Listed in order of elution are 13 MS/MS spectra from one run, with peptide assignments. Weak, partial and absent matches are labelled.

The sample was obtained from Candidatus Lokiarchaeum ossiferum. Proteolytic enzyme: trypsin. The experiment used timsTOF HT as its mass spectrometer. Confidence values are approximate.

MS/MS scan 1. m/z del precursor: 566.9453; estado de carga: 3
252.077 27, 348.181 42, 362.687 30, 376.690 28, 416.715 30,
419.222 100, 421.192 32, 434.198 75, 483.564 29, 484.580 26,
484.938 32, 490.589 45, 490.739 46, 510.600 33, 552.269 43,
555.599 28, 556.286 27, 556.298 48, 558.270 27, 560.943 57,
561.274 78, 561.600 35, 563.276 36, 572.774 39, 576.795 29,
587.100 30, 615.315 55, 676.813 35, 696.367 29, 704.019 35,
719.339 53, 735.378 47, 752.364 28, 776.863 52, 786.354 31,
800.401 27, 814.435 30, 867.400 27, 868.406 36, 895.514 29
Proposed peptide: TEDRLHDLYHANSK
Probability: 0.99
Also possible: none
Chemical formula: C72H111N23O25 | Species: Candidatus Lokiarchaeum
Interpreted peaks: y3 = 348.181; b6++ = 376.690; y7++ = 416.715; y4 = 419.222; b7++ = 434.198; b8++ = 490.739; y5 = 556.286; parent-H2O+++ = 560.943; parent-NH3+++ = 561.274; b9-H2O++ = 563.276; b5 = 615.315; y6 = 719.339; b6 = 752.364; b13++ = 776.863; y7-H2O = 814.435; b7 = 867.400

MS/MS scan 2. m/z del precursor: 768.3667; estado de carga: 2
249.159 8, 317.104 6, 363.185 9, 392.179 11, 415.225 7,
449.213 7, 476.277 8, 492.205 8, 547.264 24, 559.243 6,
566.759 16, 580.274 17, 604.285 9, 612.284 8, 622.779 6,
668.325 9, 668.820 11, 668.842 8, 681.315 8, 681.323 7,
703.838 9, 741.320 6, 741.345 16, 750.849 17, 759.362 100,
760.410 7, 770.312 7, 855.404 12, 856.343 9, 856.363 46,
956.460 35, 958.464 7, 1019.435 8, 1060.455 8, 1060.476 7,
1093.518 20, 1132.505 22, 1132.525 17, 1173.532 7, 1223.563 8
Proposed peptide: EALEHTYTDLSEK
Probability: 0.99
Also possible: none
Chemical formula: C66H102N16O26 | Species: Candidatus Lokiarchaeum
Interpreted peaks: y3 = 363.185; y4 = 476.277; y9++ = 547.264; b5 = 580.274; y11++ = 668.325; b6 = 681.323; y12++ = 703.838; parent-H2O++ = 759.362; y7 = 855.404; y8 = 956.460; b9 = 1060.455; y9 = 1093.518; b10 = 1173.532

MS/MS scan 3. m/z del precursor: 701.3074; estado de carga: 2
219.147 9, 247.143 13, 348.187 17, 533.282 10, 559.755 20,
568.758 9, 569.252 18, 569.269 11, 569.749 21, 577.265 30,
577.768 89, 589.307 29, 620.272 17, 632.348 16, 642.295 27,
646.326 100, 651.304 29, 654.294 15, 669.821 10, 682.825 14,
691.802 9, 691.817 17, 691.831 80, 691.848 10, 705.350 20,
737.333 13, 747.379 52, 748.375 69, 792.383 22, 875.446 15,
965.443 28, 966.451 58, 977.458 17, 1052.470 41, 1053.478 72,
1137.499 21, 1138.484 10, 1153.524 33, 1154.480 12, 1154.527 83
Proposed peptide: YTC[Carbamidomethyl]GQC[Carbamidomethyl]GTIWR
Probability: 0.90
Also possible: none
Chemical formula: C59H88N18O18S2 | Species: Candidatus Lokiarchaeum
Interpreted peaks: y9++ = 569.252; y9++ isotope = 569.749; y5 = 632.348; y6 = 792.383; y8 = 977.458; y9 = 1137.499

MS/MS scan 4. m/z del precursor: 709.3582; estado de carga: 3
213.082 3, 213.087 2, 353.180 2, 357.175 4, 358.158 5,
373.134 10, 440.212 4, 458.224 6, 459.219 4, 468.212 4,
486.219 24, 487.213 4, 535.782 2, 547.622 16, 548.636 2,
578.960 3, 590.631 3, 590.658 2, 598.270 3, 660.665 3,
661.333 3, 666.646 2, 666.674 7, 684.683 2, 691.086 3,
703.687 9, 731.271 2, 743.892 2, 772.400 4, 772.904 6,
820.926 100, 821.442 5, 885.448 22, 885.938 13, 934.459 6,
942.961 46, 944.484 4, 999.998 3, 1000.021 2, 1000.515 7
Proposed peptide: GAIDEPGSNNIINRGENISR
Probability: 0.90
Also possible: none
Chemical formula: C86H144N30O33 | Species: Candidatus Lokiarchaeum
Interpreted peaks: b4 = 357.175; IDE internal = 358.158; a5 = 458.224; b5-H2O = 468.212; b5 = 486.219; y18+++ = 666.674; parent-NH3+++ = 703.687; y13++ = 743.892; y14++ = 772.400; y14++ isotope = 772.904; y15++ = 820.926; y16++ = 885.448; y17++ = 942.961

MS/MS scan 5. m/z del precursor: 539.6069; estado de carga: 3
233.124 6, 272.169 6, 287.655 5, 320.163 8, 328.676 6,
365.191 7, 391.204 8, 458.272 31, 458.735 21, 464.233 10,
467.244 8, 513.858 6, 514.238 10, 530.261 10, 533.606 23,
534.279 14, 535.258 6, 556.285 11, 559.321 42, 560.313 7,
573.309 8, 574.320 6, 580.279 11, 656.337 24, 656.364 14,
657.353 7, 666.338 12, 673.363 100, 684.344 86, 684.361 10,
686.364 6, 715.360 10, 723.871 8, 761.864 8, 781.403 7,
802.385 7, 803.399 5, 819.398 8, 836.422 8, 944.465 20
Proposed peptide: GLFHTQPYNTSVPR
Probability: 0.99
Also possible: none
Chemical formula: C73H109N21O21 | Species: Candidatus Lokiarchaeum
Interpreted peaks: y2 = 272.169; y6-NH3++ = 328.676; b7++ = 391.204; y4 = 458.272; y8-NH3++ = 458.735; y8++ = 467.244; FHTQ internal = 514.238; parent-H2O+++ = 533.606; b5 = 556.285; y5 = 559.321; b10++ = 580.279; y6-NH3 = 656.337; b6-H2O = 666.338; y6 = 673.363; b6 = 684.344; y12++ = 723.871; b7 = 781.403; y7-NH3 = 819.398; y7 = 836.422; b8 = 944.465

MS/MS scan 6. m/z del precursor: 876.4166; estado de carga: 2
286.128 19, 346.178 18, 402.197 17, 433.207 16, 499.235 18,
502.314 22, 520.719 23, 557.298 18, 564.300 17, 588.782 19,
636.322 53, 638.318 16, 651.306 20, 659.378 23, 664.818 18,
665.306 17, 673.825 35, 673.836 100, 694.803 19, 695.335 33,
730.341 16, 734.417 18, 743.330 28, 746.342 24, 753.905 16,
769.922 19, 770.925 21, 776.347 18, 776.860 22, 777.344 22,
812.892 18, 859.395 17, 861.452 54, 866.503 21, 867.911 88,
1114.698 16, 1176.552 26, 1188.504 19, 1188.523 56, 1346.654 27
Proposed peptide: VTYSINSPFHEDQSK
Probability: 0.90
Also possible: none
Chemical formula: C77H114N20O27 | Species: Candidatus Lokiarchaeum
Interpreted peaks: b3-H2O = 346.178; SINS internal = 402.197; b4-H2O = 433.207; b5 = 564.300; y11++ = 651.306; y6 = 743.330; y13++ = 776.347; y10 = 1188.523

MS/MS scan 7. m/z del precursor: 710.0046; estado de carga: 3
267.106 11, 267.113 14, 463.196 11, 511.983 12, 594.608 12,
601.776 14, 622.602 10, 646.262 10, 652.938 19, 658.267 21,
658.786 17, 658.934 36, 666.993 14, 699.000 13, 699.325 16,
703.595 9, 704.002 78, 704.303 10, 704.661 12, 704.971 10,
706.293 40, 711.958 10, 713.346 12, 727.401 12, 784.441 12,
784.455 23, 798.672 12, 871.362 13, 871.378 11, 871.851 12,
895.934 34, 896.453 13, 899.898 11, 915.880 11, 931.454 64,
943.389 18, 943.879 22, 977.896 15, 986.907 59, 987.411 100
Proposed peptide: EHASWVNMHDHPGALDIAK
Probability: 0.60
Also possible: another sequence or form (0.40)
Interpreted peaks: b2 = 267.106; y18+++ = 666.993; parent-H2O+++ = 704.002; y8 = 784.455; y16++ = 895.934; y17++ = 931.454

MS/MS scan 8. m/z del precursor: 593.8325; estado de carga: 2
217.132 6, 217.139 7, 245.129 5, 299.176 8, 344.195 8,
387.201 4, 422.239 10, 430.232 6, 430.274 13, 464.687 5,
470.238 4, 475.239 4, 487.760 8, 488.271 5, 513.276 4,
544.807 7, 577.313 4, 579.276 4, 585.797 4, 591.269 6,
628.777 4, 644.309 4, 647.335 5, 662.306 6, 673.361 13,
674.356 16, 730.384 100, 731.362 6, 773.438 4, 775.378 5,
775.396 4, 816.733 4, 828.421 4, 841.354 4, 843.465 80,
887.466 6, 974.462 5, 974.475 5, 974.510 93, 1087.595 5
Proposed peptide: VIMLGNEAIAR
Probability: 0.99
Also possible: none
Chemical formula: C51H91N15O15S | Species: Candidatus Lokiarchaeum
Interpreted peaks: b3 = 344.195; y8++ = 422.239; y4 = 430.274; y9++ = 487.760; y6 = 673.361; y7 = 730.384; b8 = 828.421; y8 = 843.465; y9 = 974.510; y10 = 1087.595

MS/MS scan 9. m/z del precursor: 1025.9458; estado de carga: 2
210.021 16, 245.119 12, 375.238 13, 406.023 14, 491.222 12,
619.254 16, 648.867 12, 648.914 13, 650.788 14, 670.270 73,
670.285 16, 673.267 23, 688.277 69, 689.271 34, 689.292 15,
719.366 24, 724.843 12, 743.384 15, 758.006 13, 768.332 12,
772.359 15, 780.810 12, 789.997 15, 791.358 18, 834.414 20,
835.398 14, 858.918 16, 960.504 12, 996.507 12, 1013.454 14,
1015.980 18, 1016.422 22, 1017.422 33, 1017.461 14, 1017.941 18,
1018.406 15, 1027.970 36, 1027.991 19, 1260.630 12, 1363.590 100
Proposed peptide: ESIDNEPMDWDNTEISR
Probability: 0.60
Also possible: another sequence or form (0.40)
Interpreted peaks: y3 = 375.238; b6-H2O = 670.270; b6 = 688.277; y6 = 719.366; parent-NH3++ = 1017.422; y11 = 1363.590

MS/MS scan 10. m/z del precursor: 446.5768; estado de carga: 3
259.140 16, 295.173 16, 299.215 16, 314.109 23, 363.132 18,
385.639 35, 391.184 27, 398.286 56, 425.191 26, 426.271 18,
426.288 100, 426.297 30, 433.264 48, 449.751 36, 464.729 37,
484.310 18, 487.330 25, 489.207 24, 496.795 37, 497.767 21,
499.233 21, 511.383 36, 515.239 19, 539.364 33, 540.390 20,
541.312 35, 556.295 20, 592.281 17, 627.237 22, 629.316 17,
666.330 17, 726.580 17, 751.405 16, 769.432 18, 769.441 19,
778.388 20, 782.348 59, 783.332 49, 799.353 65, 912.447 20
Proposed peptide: IRGVIDNFFEK
Probability: 0.60
Also possible: another sequence or form (0.40)
Interpreted peaks: a3 = 299.215; y6-H2O++ = 391.184; a4 = 398.286; b4 = 426.288; b8-NH3++ = 449.751; b5 = 539.364; y5-H2O = 666.330; b7-NH3 = 751.405; y6-NH3 = 782.348; y6 = 799.353; y7 = 912.447

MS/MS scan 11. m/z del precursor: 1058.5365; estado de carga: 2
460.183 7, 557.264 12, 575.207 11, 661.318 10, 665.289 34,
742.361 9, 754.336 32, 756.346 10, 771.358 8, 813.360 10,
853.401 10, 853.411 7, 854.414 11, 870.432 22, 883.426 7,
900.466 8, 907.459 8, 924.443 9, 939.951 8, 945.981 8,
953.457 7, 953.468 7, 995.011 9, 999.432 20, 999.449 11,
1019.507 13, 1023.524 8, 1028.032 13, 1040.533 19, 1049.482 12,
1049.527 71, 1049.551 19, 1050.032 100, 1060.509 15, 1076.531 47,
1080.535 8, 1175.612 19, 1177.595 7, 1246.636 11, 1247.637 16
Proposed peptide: QPSQSTAAVAVGASTVNWWR
Probability: 0.90
Also possible: none
Chemical formula: C93H142N28O29 | Species: Candidatus Lokiarchaeum
Interpreted peaks: y4 = 661.318; b8-NH3 = 754.336; b8 = 771.358; b9-NH3 = 853.401; b9 = 870.432; b10-NH3 = 924.443; y18++ = 945.981; y8 = 1019.507; b11-NH3 = 1023.524; b11 = 1040.533; parent-H2O++ = 1049.527; parent-NH3++ = 1050.032; y9 = 1076.531; b12-NH3 = 1080.535; y10 = 1175.612; y11 = 1246.636; y11 isotope = 1247.637

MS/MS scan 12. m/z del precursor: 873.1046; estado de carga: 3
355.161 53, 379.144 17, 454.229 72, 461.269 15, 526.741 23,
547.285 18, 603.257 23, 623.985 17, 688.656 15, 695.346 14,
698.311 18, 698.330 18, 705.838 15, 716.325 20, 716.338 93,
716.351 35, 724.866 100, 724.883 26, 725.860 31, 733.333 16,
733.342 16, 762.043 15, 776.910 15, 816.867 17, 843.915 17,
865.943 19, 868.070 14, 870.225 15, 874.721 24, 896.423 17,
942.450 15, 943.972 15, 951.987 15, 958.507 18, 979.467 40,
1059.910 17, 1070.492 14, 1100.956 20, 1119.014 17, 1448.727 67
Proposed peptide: QASMGAGIPQEVPASTINMIC[Carbamidomethyl]GSGLK
Probability: 0.60
Also possible: another sequence or form (0.40)
Interpreted peaks: PQE internal = 355.161; PQEV internal = 454.229; y5 = 461.269; b7 = 603.257; b8-H2O = 698.330; b8 = 716.338; y14-NH3++ = 716.351; y14++ = 724.866; y9 = 979.467; b11 = 1070.492; y14 = 1448.727

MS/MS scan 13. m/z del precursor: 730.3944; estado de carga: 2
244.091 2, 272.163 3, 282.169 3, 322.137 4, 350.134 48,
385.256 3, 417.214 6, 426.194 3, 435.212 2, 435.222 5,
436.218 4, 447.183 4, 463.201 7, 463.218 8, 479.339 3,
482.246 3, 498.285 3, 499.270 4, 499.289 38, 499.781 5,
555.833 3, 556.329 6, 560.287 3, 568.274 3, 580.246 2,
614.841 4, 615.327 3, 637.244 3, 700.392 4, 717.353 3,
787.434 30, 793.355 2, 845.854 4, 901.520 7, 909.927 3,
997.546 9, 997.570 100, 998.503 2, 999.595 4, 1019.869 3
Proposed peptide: ADYIPISLSDIPR
Probability: 0.90
Also possible: none
Chemical formula: C66H106N16O21 | Species: Candidatus Lokiarchaeum
Interpreted peaks: a3 = 322.137; b3 = 350.134; y3 = 385.256; a4 = 435.222; b4 = 463.218; y9++ = 499.289; y10++ = 555.833; y6 = 700.392; y7 = 787.434; y9 = 997.570